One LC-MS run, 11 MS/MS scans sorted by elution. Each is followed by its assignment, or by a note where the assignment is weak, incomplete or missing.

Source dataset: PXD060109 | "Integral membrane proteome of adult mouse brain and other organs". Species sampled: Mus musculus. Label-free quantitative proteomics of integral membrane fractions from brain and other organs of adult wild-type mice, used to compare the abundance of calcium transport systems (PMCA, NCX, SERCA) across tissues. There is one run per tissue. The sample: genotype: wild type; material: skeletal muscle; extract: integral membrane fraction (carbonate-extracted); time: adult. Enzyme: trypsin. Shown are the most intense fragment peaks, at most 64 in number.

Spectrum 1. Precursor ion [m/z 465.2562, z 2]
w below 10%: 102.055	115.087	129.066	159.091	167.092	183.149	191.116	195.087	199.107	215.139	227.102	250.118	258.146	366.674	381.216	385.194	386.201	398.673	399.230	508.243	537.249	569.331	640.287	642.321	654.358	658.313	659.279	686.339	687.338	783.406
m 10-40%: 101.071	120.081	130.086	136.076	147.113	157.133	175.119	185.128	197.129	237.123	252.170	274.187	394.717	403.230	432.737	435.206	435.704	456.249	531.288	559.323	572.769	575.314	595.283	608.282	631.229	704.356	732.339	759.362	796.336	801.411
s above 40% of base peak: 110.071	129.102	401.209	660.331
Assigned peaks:
- 175.119: y1+
- 274.187: y2+
- 403.230: y3+
- 531.288: y4+
- 660.331: y5+
- 394.717: y6++
- 386.201: y3-NH3+
- 642.321: y5-H2O+
- 252.170: b2-H2O+
- 381.216: b3-H2O+
- 456.249: prec-H2O++
- 101.071: imm Q
- 102.055: imm E
Assignment: (+27.99)-LKEQEVR
Match confidence: probable
Mods: formylation on the N-terminus
Molecular formula: C39H68N12O14
Precursor neutral mass: 928.498 Da

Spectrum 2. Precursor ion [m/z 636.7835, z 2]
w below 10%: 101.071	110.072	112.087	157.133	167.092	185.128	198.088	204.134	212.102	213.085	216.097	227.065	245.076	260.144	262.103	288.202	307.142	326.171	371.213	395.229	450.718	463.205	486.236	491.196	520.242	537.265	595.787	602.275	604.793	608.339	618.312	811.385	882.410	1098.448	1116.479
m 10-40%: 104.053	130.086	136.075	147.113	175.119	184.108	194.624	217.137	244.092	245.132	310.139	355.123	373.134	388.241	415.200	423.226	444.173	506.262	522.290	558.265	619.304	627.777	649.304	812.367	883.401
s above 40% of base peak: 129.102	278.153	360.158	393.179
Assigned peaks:
- 175.119: y1+
- 388.241: y3+
- 415.200: y6++
- 450.718: y7++
- 558.265: y9++
- 245.076: b2+
- 373.134: b3+
- 444.173: b4+
- 1098.448: b9+
- 371.213: y3-NH3+
- 486.236: y4-NH3+
- 649.304: y5-NH3+
- 811.385: y6-H2O+
- 812.367: y6-NH3+
- 882.410: y7-H2O+
- 883.401: y7-NH3+
- 227.065: b2-H2O+
- 355.123: b3-H2O+
- 627.777: prec-H2O++
- 101.071: imm Q
- 112.087: imm R-NH3
- 136.075: imm Y
Assignment: (+27.99)-ESQAYYDGRR
Match confidence: probable
Mods: formylation on the N-terminus
Molecular formula: C53H77N17O20
Precursor neutral mass: 1271.552 Da

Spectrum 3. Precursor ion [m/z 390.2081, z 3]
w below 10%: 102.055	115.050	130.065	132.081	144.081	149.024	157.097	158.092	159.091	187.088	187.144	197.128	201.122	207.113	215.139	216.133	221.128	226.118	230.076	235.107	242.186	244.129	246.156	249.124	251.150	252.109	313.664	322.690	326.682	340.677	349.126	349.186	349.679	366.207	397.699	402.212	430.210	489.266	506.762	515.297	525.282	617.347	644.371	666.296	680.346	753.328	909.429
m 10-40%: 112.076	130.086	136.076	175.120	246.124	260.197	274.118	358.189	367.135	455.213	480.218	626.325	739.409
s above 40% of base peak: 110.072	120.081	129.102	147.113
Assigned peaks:
- 147.113: y1+
- 260.197: y2+
- 489.266: y4+
- 626.325: y5+
- 313.664: y5++
- 739.409: y6+
- 506.762: y8++
- 157.097: b1+
- 244.129: b2+
- 430.210: b3+
- 680.346: b5+
- 340.677: b5++
- 397.699: b6++
- 909.429: b7+
- 455.213: b7++
- 130.086: y1-NH3+
- 242.186: y2-H2O+
- 226.118: b2-H2O+
- 525.282: b4-H2O+
- 129.102: a1+
- 216.133: a2+
- 402.212: a3+
- 230.076: internal-ND
- 246.124: internal-SW-CO
- 251.150: internal-LH
- 252.109: internal-HN
- 274.118: internal-SW
- 367.135: internal-HND
- 480.218: internal-LHND
- 110.072: imm H
- 159.091: imm W
Assignment: (+27.99)-KSWLHNDLK
Match confidence: probable
Mods: formylation on the N-terminus
Molecular formula: C53H81N15O15
Precursor neutral mass: 1167.602 Da

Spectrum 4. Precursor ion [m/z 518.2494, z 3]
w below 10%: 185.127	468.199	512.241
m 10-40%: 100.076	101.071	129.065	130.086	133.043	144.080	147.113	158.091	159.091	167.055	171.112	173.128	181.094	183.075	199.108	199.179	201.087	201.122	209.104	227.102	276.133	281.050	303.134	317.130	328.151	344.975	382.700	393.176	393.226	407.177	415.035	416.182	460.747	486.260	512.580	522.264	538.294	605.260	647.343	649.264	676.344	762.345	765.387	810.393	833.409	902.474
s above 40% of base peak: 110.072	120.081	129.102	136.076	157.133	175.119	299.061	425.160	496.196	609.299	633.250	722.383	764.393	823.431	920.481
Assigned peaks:
- 175.119: y1+
- 393.226: y3+
- 522.264: y4+
- 609.299: y5+
- 722.383: y6+
- 823.431: y7+
- 920.481: y8+
- 460.747: y8++
- 425.160: b3+
- 496.196: b4+
- 633.250: b5+
- 317.130: b5++
- 416.182: b7++
- 158.091: y1-NH3+
- 902.474: y8-H2O+
- 407.177: b7-H2O++
- 100.076: a1+
- 468.199: a4+
- 605.260: a5+
- 512.241: prec-H2O+++
- 512.580: prec-NH3+++
- 171.112: internal-PT-CO
- 173.128: internal-LS-CO
- 183.075: internal-EA-H2O
- 199.108: internal-PT
- 201.087: internal-EA
- 201.122: internal-LS
- 209.104: internal-HA
- 110.072: imm H
- 120.081: imm F
- 133.043: imm C(cam)
Assignment: (+27.99)-VC(+57.02)HAHPTLSEAFR
Match confidence: probable
Mods: formylation on the N-terminus and carbamidomethylation on C2
Molecular formula: C67H101N21O20S
Precursor neutral mass: 1551.726 Da

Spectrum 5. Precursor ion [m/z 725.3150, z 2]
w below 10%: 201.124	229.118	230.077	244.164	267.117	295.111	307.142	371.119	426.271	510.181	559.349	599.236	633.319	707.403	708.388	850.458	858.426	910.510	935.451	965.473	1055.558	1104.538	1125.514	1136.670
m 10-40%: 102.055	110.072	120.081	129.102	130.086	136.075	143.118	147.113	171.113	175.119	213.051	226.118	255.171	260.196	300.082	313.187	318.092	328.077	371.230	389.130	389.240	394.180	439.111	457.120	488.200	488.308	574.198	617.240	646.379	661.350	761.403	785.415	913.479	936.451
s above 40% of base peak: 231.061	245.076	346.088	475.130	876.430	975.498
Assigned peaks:
- 147.113: y1+
- 260.196: y2+
- 389.240: y3+
- 488.308: y4+
- 559.349: y5+
- 646.379: y6+
- 761.403: y7+
- 876.430: y8+
- 975.498: y9+
- 1104.538: y10+
- 231.061: b2+
- 346.088: b3+
- 475.130: b4+
- 574.198: b5+
- 129.102: y1-H2O+
- 130.086: y1-NH3+
- 371.230: y3-H2O+
- 858.426: y8-H2O+
- 213.051: b2-H2O+
- 328.077: b3-H2O+
- 457.120: b4-H2O+
- 318.092: a3+
- 143.118: internal-AV-CO
- 171.113: internal-AV
- 201.124: internal-EV-CO
- 229.118: internal-EV
- 245.076: internal-DE
- 389.130: internal-DDSA
- 102.055: imm E
Assignment: (+27.99)-SDDEVDDSAVELK
Match confidence: likely
Competing matches: S(+27.99)DDEVDDSAVELK, unlikely
Precursor neutral mass: 1448.615 Da

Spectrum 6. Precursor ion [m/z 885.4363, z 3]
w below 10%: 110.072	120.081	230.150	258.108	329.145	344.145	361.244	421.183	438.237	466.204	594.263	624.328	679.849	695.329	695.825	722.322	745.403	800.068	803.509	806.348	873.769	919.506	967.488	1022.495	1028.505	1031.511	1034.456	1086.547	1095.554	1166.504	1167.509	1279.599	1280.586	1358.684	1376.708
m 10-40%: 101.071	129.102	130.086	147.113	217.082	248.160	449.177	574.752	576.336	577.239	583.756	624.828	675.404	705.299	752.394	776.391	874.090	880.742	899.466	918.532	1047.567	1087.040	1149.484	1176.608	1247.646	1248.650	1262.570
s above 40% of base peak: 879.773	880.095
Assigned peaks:
- 147.113: y1+
- 248.160: y2+
- 361.244: y3+
- 576.336: y5+
- 675.404: y6+
- 918.532: y8+
- 1047.567: y9+
- 1176.608: y10+
- 1247.646: y11+
- 624.328: y11++
- 258.108: b2+
- 329.145: b3+
- 466.204: b4+
- 594.263: b5+
- 722.322: b6+
- 1166.504: b10+
- 583.756: b10++
- 1279.599: b11+
- 129.102: y1-H2O+
- 130.086: y1-NH3+
- 230.150: y2-H2O+
- 1358.684: y12-NH3+
- 679.849: y12-NH3++
- 1086.547: y19-NH3++
- 449.177: b4-NH3+
- 577.239: b5-NH3+
- 705.299: b6-NH3+
- 806.348: b7-NH3+
- 1034.456: b9-NH3+
- 1149.484: b10-NH3+
- 574.752: b10-H2O++
- 1262.570: b11-NH3+
- 695.329: b12-H2O++
- 101.071: a1+
- 344.145: internal-LDD
- 110.072: imm H
- 624.828: y11++ 13C
- 695.825: b12-H2O++ 13C
- 1087.040: y19-NH3++ 13C
- 1167.509: b10+ 13C
- 1248.650: y11+ 13C
Assignment: QEAHQQTLDDLQAEEDKVNTLTK
Match confidence: confident
Mods: none
Molecular formula: C110H180N32O44
Precursor neutral mass: 2653.287 Da

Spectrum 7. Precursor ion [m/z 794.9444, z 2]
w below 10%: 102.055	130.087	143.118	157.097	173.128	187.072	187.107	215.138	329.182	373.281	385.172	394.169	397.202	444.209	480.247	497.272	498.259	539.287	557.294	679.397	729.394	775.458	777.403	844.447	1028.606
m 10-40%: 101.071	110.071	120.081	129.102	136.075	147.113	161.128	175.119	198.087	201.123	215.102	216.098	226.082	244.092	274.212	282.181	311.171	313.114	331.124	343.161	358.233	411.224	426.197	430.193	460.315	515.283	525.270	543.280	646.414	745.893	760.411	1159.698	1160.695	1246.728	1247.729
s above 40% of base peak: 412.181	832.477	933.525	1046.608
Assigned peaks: -
Assignment: unknown
Precursor neutral mass: 1587.874 Da

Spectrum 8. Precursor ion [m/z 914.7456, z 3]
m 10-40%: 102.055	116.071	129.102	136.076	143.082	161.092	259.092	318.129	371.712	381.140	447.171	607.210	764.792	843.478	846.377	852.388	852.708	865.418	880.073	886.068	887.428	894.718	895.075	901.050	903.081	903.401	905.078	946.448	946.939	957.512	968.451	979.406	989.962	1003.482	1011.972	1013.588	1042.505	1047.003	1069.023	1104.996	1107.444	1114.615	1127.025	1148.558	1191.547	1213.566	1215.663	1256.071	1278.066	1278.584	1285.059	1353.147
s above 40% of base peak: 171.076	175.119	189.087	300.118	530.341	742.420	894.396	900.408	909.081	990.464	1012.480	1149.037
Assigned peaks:
- 175.119: y1+
- 530.341: y4+
- 742.420: y6+
- 371.712: y6++
- 843.478: y7+
- 1013.588: y9+
- 1114.615: y10+
- 1215.663: y11+
- 968.451: y17++
- 1011.972: y18++
- 189.087: b2+
- 318.129: b3+
- 447.171: b4+
- 607.210: b5+
- 171.076: b2-H2O+
- 300.118: b3-H2O+
- 161.092: a2+
- 909.081: prec-NH3+++
- 259.092: internal-EE
- 102.055: imm E
- 136.076: imm Y
Assignment: STEEC(+57.02)LSYFGVSETTGLTPDQVKR and a calcium ion in place of two protons (+37.947 Da), position not fixed by the fragments
Match confidence: probable
Precursor neutral mass: 2741.215 Da

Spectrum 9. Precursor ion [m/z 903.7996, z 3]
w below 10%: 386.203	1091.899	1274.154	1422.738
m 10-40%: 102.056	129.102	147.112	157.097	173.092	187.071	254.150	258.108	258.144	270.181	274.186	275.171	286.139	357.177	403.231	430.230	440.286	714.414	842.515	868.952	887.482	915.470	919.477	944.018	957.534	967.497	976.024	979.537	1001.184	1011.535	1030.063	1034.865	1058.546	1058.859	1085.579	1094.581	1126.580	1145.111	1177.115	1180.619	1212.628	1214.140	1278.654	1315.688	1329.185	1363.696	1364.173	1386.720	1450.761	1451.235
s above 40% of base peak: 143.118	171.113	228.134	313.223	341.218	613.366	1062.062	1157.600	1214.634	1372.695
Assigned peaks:
- 274.186: y2+
- 403.231: y3+
- 868.952: y14++
- 919.477: y15++
- 976.024: y16++
- 1011.535: y17++
- 1062.062: y18++
- 1126.580: y19++
- 1177.115: y20++
- 1212.628: y21++
- 157.097: b2+
- 286.139: b3+
- 357.177: b4+
- 386.203: y3-NH3+
- 967.497: y16-NH3++
- 129.102: a2+
- 258.144: a3+
- 258.108: internal-GEA
- 102.056: imm E
Assignment: VGEATETALTTLVEK(+57.02)MNVFNTEVR
Match confidence: unlikely
Competing matches: VGEATETALTTLVEKM(+57.02)NVFNTEVR, unlikely
Precursor neutral mass: 2708.377 Da

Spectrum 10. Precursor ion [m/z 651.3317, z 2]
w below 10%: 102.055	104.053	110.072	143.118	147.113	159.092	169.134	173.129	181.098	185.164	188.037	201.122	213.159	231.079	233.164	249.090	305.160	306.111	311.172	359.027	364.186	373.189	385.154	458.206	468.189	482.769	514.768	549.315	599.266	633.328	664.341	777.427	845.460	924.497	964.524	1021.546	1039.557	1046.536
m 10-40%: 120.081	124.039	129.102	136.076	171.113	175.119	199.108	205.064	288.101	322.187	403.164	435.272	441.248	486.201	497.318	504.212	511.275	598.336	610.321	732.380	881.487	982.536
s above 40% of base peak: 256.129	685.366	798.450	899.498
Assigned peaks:
- 175.119: y1+
- 322.187: y2+
- 435.272: y3+
- 598.336: y4+
- 685.366: y5+
- 798.450: y6+
- 899.498: y7+
- 1046.536: y8+
- 199.108: b2+
- 256.129: b3+
- 403.164: b4+
- 504.212: b5+
- 305.160: y2-NH3+
- 881.487: y7-H2O+
- 441.248: y7-H2O++
- 982.536: y8-CH4SO+
- 514.768: y8-H2O++
- 1039.557: y9-CH4SO+
- 181.098: b2-H2O+
- 385.154: b4-H2O+
- 486.201: b5-H2O+
- 171.113: a2+
- 173.129: internal-LS-CO
- 201.122: internal-LS
- 205.064: internal-GM(+15.99)
- 231.079: internal-M(+15.99)T-H2O
- 249.090: internal-M(+15.99)T
- 288.101: internal-GM(+15.99)T-H2O
- 306.111: internal-GM(+15.99)T
- 364.186: internal-LSY
- 104.053: imm M
- 120.081: imm F
- 136.076: imm Y
Assignment: (+27.99)-GLGM(+15.99)TLSYLFR
Match confidence: probable
Mods: formylation on the N-terminus and oxidation on M4
Molecular formula: C59H92N14O17S
Precursor neutral mass: 1300.649 Da

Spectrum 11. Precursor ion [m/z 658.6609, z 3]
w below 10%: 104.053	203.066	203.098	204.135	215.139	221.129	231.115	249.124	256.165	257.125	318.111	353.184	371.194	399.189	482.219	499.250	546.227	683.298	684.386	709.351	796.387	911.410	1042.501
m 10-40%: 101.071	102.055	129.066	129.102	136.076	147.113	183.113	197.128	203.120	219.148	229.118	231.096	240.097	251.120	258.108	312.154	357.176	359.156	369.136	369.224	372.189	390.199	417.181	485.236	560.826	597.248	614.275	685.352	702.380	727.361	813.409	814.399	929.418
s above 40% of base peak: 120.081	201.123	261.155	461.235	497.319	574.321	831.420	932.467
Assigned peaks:
- 147.113: y1+
- 204.135: y2+
- 261.155: y3+
- 390.199: y4+
- 461.235: y5+
- 574.321: y6+
- 702.380: y7+
- 831.420: y8+
- 932.467: y9+
- 229.118: b2+
- 357.176: b3+
- 485.236: b4+
- 614.275: b5+
- 727.361: b6+
- 814.399: b7+
- 929.418: b8+
- 1042.501: b9+
- 129.102: y1-H2O+
- 372.189: y4-H2O+
- 685.352: y7-NH3+
- 813.409: y8-H2O+
- 597.248: b5-NH3+
- 709.351: b6-H2O+
- 796.387: b7-H2O+
- 911.410: b8-H2O+
- 201.123: a2+
- 197.128: internal-LT-H2O
- 203.066: internal-SD
- 215.139: internal-LT
- 231.096: internal-TE
- 240.097: internal-QE-H2O
- 257.125: internal-QQ
- 258.108: internal-QE
- 353.184: internal-QEI-H2O
- 359.156: internal-TEQ
- 371.194: internal-QEI
- 499.250: internal-LQQE
- 101.071: imm Q
- 102.055: imm E
Assignment: N(+0.98)LQQEISDLTEQIAEGGK
Match confidence: confident
Mods: deamidation on N1
Molecular formula: C82H136N22O34
Precursor neutral mass: 1972.961 Da